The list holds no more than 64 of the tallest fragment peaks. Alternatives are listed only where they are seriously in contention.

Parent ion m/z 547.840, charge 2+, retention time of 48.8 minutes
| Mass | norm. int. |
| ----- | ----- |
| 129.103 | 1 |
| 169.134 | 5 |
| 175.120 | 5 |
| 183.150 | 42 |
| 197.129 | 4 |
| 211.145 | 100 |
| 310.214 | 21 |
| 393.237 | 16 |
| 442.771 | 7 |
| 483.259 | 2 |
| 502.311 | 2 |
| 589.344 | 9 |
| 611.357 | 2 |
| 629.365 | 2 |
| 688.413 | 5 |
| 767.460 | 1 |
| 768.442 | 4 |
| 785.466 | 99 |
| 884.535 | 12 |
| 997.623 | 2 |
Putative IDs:
* PLVPVSAQKR 0.99
Mods: none
Calculated monoisotopic mass: 1093.6608 Da
Taxon: Homo sapiens
Order not fixed by the main ion series: A7-K9
Identified fragments: 175.12: y1, 502.31: y4, 589.34: y5, 688.41: y6, 785.47: y7, 393.24: y7++, 884.54: y8, 442.77: y8++, 997.62: y9, 211.15: b2, 310.21: b3, 767.46: y7-H2O, 768.44: y7-NH3, 183.15: a2, 169.13: int VP-CO, 197.13: int VP, 483.26: int PVSAQ, 611.36: int PVSAQK

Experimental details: Sample: Homo sapiens. Fragmentation method: HCD.